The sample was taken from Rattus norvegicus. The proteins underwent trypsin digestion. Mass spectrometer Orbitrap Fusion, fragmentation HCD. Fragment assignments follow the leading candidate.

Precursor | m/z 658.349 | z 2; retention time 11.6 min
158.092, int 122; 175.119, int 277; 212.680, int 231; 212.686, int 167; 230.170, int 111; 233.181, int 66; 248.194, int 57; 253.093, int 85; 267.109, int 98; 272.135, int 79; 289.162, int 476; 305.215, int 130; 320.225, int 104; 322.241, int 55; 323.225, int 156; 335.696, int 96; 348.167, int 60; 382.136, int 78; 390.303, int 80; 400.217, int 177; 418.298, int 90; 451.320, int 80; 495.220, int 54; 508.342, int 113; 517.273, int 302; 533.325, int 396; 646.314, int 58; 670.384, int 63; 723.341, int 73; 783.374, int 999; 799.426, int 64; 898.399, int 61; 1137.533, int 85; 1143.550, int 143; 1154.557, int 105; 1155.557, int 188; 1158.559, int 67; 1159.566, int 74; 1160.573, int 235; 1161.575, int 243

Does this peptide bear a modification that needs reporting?
Yes (a TMTpro tag on the N-terminus).

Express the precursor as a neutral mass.
1314.683 Da, where the mass equals 2 times (m/z − 1.00728).

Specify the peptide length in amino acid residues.
It has 9 residues.

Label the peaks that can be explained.
y1+ 175.12, y3+ 289.16, y5+ 517.27, y6+ 646.31, y7+ 783.37, y8+ 898.40, b1+ 418.30, b2+ 533.33, b3+ 670.38, b4+ 799.43, b4++ 400.22, y1-NH3+ 158.09, y3-NH3+ 272.14, a1+ 390.30, DH internal 253.09, HE internal 267.11, DHE internal 382.14, HEVE internal 495.22, intact tag 305.22

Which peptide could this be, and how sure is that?
(tmtpro)-LDHEVEGGR - 0.99

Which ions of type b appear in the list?
b1, b2, b3 and b4.

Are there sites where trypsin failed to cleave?
No missed sites.

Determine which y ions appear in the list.
y1, y3, y5, y6, y7 and y8.

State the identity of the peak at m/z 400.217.
That's b4++ at m/z 400.217, in other words the first 4 residues (LDHE), charge 2+.